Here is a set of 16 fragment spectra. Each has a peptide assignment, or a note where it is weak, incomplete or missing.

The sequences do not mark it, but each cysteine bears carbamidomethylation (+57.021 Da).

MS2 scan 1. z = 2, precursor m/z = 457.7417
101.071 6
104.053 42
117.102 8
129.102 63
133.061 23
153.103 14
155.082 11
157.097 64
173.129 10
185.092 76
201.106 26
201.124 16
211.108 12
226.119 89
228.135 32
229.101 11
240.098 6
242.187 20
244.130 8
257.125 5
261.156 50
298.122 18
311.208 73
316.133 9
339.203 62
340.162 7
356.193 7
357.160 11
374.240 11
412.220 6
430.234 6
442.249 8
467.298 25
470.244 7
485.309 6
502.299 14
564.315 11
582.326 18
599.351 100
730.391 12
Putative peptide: SPMPGAIKN - high
Explained intensity: 70%
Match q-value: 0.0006
From protein: Propionyl-CoA carboxylase alpha chain, mitochondrial (pcca-1, Q19842)
Position in protein: 660-668
Fragment matches: 599.351 (y_6); 226.119 (int PGA); 185.092 (b_2); 157.097 (a_2); 339.203 (int PGAI); 261.156 (y_2); 104.053 (M immonium); 201.106 (int PM-CO); 467.298 (int PGAIK); 133.061 (y_1); 242.187 (int IK); 298.122 (b_3-H2O); 582.326 (y_6-NH3); 502.299 (y_5); 730.391 (y_7); 374.240 (y_3); 229.101 (int PM); 155.082 (int PG); 357.160 (int MPGA); 316.133 (b_3); 244.130 (y_2-NH3)

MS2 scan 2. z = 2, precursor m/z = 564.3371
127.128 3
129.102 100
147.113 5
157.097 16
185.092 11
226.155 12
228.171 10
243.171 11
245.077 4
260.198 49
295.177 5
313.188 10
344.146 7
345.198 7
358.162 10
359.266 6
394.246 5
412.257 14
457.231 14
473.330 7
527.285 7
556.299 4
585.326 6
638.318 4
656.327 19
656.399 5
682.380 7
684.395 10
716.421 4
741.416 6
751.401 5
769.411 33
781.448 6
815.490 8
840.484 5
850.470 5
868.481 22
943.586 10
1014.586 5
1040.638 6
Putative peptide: SPKVDELVKL - high
Explained intensity: 67%
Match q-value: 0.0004
From protein: ATP-dependent RNA helicase (B0511.6, O61815)
Position in protein: 257-266
Fragment matches: 260.198 (y_2); 769.411 (b_7); 868.481 (b_8); 656.327 (b_6); 157.097 (a_2); 412.257 (b_4); 457.231 (int VDEL); 226.155 (int PK); 243.171 (y_2-NH3); 185.092 (b_2); 943.586 (y_8); 358.162 (int DEL); 313.188 (b_3); 228.171 (int KV); 815.490 (y_7); 682.380 (int PKVDEL); 527.285 (b_5); 344.146 (int VDE); 741.416 (a_7); 359.266 (y_3); 1040.638 (y_9); 295.177 (b_3-H2O); 751.401 (b_7-H2O); 394.246 (b_4-H2O); 840.484 (a_8); 850.470 (b_8-H2O); 716.421 (y_6); 638.318 (b_6-H2O); 245.077 (int DE)

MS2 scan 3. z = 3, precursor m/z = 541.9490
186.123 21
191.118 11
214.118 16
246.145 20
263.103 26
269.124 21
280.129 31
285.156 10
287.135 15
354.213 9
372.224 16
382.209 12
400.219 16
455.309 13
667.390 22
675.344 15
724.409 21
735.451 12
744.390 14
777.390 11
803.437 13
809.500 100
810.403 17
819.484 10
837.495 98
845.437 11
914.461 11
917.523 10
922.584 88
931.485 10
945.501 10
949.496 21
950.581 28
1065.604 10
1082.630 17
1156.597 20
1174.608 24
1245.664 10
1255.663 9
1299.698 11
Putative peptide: GATGIKSETSKNVAFN - fairly high
Explained intensity: 29%
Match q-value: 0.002
From protein: NADH dehydrogenase [ubiquinone] 1 alpha subcomplex subunit 9, mitochondrial (nduf-9, Q9N3H3)
Position in protein: 416-431
Fragment matches: 280.129 (y_2); 263.103 (y_2-NH3); 1174.608 (b_12); 269.124 (b_4-H2O); 1156.597 (b_12-H2O); 372.224 (a_5); 400.219 (b_5); 675.344 (y_6-NH3); 287.135 (b_4); 744.390 (b_8); 382.209 (b_5-H2O); 914.461 (b_10-H2O); 845.437 (b_9); 285.156 (int NVA); 1255.663 (b_13-H2O)

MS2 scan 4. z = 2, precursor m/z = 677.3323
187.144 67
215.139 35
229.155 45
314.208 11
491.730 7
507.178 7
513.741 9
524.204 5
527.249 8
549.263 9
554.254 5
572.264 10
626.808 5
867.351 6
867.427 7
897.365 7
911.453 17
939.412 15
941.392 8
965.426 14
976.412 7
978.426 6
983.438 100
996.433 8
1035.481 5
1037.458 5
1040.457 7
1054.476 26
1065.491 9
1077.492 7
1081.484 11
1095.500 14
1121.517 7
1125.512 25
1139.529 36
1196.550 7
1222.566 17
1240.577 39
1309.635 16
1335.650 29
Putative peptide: TIVVSATASDAAPL + a calcium ion in place of two protons (+37.947 Da) (site open) - fairly high
Fragment matches: 983.438 (b_10); 187.144 (a_2); 229.155 (y_2); 1139.529 (y_12); 215.139 (b_2); 1054.476 (b_11); 1125.512 (b_12); 1222.566 (b_13); 965.426 (b_10-H2O); 314.208 (b_3); 941.392 (y_10); 1121.517 (y_12-H2O); 1040.457 (y_11); 524.204 (y_5)

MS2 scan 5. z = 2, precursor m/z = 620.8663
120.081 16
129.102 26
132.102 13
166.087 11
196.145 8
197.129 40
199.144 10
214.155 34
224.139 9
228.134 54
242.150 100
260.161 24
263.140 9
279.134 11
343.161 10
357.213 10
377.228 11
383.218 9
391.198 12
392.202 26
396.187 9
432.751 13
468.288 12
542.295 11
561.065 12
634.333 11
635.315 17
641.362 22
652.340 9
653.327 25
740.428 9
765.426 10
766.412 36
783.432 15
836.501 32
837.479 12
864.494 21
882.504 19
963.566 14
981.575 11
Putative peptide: QLGDKQLVVQL - high
Explained intensity: 59%
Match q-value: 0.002
From protein: Splicing factor U2AF 65 kDa subunit (uaf-1, P90978)
Position in protein: 355-365
Fragment matches: 242.150 (b_2); 228.134 (int VQ); 766.412 (b_7-NH3); 214.155 (a_2); 653.327 (b_6-NH3); 260.161 (y_2); 864.494 (b_8-H2O); 882.504 (b_8); 783.432 (b_7); 963.566 (b_9-H2O); 132.102 (y_1); 432.751 (b_8-H2O++); 542.295 (b_5); 981.575 (b_9); 765.426 (b_7-H2O); 199.144 (int VV); 224.139 (b_2-H2O); 652.340 (b_6-H2O); 383.218 (b_7-H2O++); 263.140 (b_5-NH3++); 396.187 (b_4-H2O)

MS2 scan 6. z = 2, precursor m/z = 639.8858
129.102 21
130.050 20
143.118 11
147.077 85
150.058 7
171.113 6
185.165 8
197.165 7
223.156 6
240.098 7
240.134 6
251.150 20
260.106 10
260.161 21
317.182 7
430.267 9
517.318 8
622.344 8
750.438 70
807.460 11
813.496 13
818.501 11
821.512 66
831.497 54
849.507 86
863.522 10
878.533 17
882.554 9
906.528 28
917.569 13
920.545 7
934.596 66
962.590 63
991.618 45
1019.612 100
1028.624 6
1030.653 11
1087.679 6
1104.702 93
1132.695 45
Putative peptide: LHRAGSKVIGIQ - high
Explained intensity: 81%
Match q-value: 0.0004
From protein: Glutamate dehydrogenase (gdh-1, Q23621)
Position in protein: 298-309
Fragment matches: 1019.612 (b_10); 1104.702 (a_11); 849.507 (b_8); 147.077 (y_1); 750.438 (b_7); 934.596 (a_9); 821.512 (a_8); 962.590 (b_9); 831.497 (b_8-H2O); 991.618 (a_10); 1132.695 (b_11); 260.161 (y_2); 130.050 (y_1-NH3); 251.150 (b_2); 143.118 (int IG-CO); 430.267 (y_4); 622.344 (b_6); 317.182 (y_3); 1028.624 (y_10); 171.113 (int IG); 223.156 (a_2)

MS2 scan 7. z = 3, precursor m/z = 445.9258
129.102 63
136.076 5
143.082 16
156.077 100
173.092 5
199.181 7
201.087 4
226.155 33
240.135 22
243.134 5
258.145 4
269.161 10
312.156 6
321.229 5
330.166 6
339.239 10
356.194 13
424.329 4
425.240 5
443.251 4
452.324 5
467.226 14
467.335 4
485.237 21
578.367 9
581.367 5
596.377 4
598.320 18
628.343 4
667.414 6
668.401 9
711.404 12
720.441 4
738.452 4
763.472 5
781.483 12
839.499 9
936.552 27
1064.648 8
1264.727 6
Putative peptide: AAEKPKLIESIH - high
Explained intensity: 75%
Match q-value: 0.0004
From protein: Sphingosine-1-phosphate lyase (spl-1, Q9Y194)
Position in protein: 86-97
Fragment matches: 156.077 (y_1); 226.155 (int KP); 936.552 (y_8); 240.135 (b_5-H2O++); 485.237 (y_4); 598.320 (y_5); 143.082 (b_2); 467.226 (y_4-H2O); 356.194 (y_3); 711.404 (y_6); 339.239 (int PKL); 269.161 (y_2); 839.499 (y_7); 668.401 (int PKLIES); 1064.648 (y_9); 330.166 (int IES); 1264.727 (y_11); 312.156 (int IES-H2O); 452.324 (int PKLI); 173.092 (int AE-CO); 581.367 (int PKLIE); 243.134 (int IE); 720.441 (b_7-H2O); 258.145 (int EK); 738.452 (b_7); 467.335 (int KPKL); 443.251 (int LIES); 201.087 (int AE)

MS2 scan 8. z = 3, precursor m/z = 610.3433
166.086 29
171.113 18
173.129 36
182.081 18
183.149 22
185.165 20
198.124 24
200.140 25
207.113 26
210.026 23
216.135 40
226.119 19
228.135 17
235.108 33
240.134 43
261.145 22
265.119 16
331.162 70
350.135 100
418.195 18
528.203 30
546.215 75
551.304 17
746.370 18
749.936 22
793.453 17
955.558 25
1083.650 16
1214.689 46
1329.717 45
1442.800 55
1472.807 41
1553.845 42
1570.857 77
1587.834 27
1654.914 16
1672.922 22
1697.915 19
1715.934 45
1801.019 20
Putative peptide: EKQLDLAESERRQLL picked at isotope +1 - medium
Fragment matches: 1570.857 (y_13); 1442.800 (y_12); 1214.689 (y_10); 1329.717 (y_11); 240.134 (b_2-H2O); 1553.845 (y_13-NH3); 551.304 (y_9++)

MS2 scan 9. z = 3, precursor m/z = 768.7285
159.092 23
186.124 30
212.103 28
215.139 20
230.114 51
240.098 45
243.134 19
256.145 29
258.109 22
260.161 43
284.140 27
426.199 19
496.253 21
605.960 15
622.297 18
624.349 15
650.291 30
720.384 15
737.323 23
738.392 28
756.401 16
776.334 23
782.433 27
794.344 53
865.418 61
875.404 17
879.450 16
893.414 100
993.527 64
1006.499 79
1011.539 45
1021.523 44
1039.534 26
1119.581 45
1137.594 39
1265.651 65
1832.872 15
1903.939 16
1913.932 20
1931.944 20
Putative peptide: EQGKAKNPWPNVDSHSGVLLQ - fairly high
Explained intensity: 44%
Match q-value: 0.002
From protein: Probable citrate synthase, mitochondrial (cts-1, P34575)
Position in protein: 392-412
Fragment matches: 1265.651 (y_12); 230.114 (a_2); 1011.539 (a_9); 240.098 (b_2-H2O); 1021.523 (b_9-H2O); 260.161 (y_2); 650.291 (int PNVDSH); 738.392 (b_7-H2O); 1039.534 (b_9); 159.092 (W immonium); 258.109 (b_2); 496.253 (b_5-H2O); 1931.944 (b_18); 1913.932 (b_18-H2O); 243.134 (y_2-NH3); 426.199 (b_4-NH3); 1903.939 (a_18); 756.401 (b_7); 1832.872 (b_17); 624.349 (b_6-H2O)

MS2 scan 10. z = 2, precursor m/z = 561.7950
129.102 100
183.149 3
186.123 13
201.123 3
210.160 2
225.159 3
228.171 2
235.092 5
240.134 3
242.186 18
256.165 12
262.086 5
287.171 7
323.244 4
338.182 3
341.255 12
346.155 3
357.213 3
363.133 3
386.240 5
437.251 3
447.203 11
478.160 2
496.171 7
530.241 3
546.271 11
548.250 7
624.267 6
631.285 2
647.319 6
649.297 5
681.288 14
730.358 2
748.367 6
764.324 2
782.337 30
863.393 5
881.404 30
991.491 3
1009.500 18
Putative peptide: IKVTGKCTTD - high
Explained intensity: 55%
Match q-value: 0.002
From protein: Probable aconitate hydratase, mitochondrial (aco-2, P34455)
Position in protein: 580-589
Fragment matches: 881.404 (y_8); 782.337 (y_7); 1009.500 (y_9); 242.186 (b_2); 681.288 (y_6); 186.123 (int GK); 341.255 (b_3); 447.203 (int TGKC); 287.171 (int TGK); 496.171 (y_4); 624.267 (y_5); 863.393 (y_8-H2O); 386.240 (int KVTG); 235.092 (y_2); 262.086 (int CT); 323.244 (b_3-H2O); 991.491 (y_9-H2O); 201.123 (int VT); 363.133 (int CTT); 225.159 (b_2-NH3); 346.155 (int GKC); 764.324 (y_7-H2O); 478.160 (y_4-H2O); 228.171 (int KV)

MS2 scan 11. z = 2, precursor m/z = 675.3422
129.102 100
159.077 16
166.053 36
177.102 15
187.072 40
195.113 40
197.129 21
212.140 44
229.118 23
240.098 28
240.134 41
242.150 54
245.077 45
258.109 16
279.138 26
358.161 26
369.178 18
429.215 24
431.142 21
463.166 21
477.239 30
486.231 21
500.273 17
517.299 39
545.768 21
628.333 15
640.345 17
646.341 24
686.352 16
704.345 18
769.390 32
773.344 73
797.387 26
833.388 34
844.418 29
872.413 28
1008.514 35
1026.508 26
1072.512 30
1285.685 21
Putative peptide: KM(ox)EWLEKEQL - fairly high
Explained intensity: 29%
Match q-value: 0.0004
From protein: ATPase family AAA domain-containing protein 3 (atad-3, Q20748)
Position in protein: 567-576
Fragment matches: 242.150 (y_2-H2O); 212.140 (b_2-CH4SO); 517.299 (y_4); 833.388 (b_6); 769.390 (b_6-CH4SO); 1072.512 (b_8-H2O); 646.341 (y_5); 545.768 (b_8++); 704.345 (b_5); 500.273 (y_4-NH3); 640.345 (b_5-CH4SO); 628.333 (y_5-H2O)

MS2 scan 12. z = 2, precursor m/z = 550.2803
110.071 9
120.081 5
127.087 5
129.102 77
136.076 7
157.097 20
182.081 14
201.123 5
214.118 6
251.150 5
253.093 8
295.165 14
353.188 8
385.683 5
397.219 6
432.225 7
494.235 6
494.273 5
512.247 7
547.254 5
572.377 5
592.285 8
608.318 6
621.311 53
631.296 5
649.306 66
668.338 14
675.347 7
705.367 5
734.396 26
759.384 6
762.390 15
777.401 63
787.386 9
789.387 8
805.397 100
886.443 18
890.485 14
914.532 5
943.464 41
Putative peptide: GVGPNKDHIY - high
Explained intensity: 65%
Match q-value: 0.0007
From protein: Succinate dehydrogenase [ubiquinone] flavoprotein subunit, mitochondrial (sdha-2, O44954)
Position in protein: 330-339
Fragment matches: 805.397 (b_8); 129.102 (a_2); 777.401 (a_8); 943.464 (y_8); 157.097 (b_2); 886.443 (y_7); 295.165 (y_2); 668.338 (b_7); 182.081 (y_1); 110.071 (H immonium); 787.386 (b_8-H2O); 789.387 (y_6); 592.285 (int PNKDH); 253.093 (int DH); 432.225 (y_3); 675.347 (y_5); 136.076 (Y immonium); 397.219 (int GPNK); 214.118 (b_3); 251.150 (int HI); 705.367 (int PNKDHI); 494.273 (int KDHI); 547.254 (y_4)

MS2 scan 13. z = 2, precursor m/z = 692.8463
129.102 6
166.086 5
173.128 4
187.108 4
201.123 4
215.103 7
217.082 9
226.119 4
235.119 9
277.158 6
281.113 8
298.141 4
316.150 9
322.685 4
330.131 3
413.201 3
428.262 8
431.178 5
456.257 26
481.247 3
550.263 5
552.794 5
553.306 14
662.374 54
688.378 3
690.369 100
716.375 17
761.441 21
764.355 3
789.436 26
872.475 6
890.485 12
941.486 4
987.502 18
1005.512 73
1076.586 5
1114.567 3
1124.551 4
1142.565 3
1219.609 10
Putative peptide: ERGLPHVTDVDF - high
Explained intensity: 87%
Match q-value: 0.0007
From protein: Pescadillo homolog (lpd-7, Q95Y89)
Position in protein: 206-217
Fragment matches: 690.369 (b_6); 1005.512 (b_9); 662.374 (a_6); 456.257 (b_4); 789.436 (b_7); 761.441 (a_7); 987.502 (b_9-H2O); 553.306 (b_5); 890.485 (b_8); 1219.609 (b_11); 316.150 (int VTD); 217.082 (int TD); 235.119 (int PH); 428.262 (a_4); 281.113 (y_2); 215.103 (int DV); 872.475 (b_8-H2O); 166.086 (y_1); 550.263 (int PHVTD); 431.178 (int TDVD); 552.794 (b_10++); 201.123 (int VT); 298.141 (int VTD-H2O); 173.128 (int VT-CO); 187.108 (int DV-CO); 330.131 (int DVD)

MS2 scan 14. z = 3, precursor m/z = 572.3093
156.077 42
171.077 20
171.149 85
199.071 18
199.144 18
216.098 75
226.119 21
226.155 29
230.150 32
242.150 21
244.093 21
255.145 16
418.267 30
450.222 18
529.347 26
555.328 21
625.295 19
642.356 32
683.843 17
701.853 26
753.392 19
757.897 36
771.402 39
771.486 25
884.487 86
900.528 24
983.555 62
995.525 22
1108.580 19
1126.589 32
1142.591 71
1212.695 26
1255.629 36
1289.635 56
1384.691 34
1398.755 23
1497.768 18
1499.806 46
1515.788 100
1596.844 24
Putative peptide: TNTGETKVIESHGTIK - fairly high
Explained intensity: 37%
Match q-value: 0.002
From protein: Probable methylenetetrahydrofolate reductase (NADPH) (mthf-1, Q17693)
Position in protein: 2-17
Fragment matches: 884.487 (y_8); 216.098 (b_2); 983.555 (y_9); 1499.806 (y_14); 771.402 (y_7); 642.356 (y_6); 230.150 (int TK); 418.267 (y_4); 1212.695 (y_11); 1398.755 (y_13); 555.328 (y_5); 753.392 (y_7-H2O); 199.071 (b_2-NH3)

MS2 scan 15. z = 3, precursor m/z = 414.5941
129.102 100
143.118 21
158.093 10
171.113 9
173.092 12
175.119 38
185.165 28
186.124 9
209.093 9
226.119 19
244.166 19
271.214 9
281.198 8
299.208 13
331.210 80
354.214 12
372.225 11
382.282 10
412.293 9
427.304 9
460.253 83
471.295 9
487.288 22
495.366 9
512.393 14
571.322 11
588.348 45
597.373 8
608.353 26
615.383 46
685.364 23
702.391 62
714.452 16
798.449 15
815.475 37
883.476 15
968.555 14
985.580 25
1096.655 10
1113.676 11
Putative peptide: KKGIINKEGVR - high
Explained intensity: 68%
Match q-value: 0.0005
From protein: Putative thiosulfate sulfurtransferase mpst-1 (mpst-1, O17730)
Position in protein: 17-27
Fragment matches: 129.102 (b_2++); 460.253 (y_4); 331.210 (y_3); 702.391 (y_6); 588.348 (y_5); 175.119 (y_1); 815.475 (y_7); 985.580 (y_9); 685.364 (y_6-NH3); 143.118 (int GI-CO); 798.449 (y_7-NH3); 968.555 (y_9-NH3); 299.208 (int KGI); 571.322 (y_5-NH3); 1113.676 (y_10); 158.093 (y_1-NH3); 1096.655 (y_10-NH3); 171.113 (int GI); 427.304 (b_4); 412.293 (int KGII); 186.124 (int KG)

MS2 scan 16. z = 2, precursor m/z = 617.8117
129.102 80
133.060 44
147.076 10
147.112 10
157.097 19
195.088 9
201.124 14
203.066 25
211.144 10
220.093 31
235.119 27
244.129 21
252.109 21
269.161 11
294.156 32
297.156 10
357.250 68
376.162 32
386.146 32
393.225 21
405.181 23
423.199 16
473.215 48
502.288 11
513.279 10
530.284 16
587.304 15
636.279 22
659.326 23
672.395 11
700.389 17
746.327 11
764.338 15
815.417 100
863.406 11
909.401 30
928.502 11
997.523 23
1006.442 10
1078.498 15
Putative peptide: GVHVHGIDLSSN - high
Explained intensity: 51%
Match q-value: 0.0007
From protein: Phosphoethanolamine N-methyltransferase 2 (pmt-2, Q22993)
Position in protein: 247-258
Fragment matches: 815.417 (b_8); 129.102 (a_2); 133.060 (y_1); 294.156 (b_3); 220.093 (y_2); 203.066 (y_2-NH3); 997.523 (b_10-H2O); 393.225 (b_4); 157.097 (b_2); 700.389 (b_7); 423.199 (int HGID); 530.284 (b_5); 587.304 (b_6); 201.124 (int LS); 928.502 (b_9); 502.288 (a_5); 672.395 (a_7); 195.088 (int HG)

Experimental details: The material is from Caenorhabditis elegans. The peptides come from proteins digested with chymotrypsin.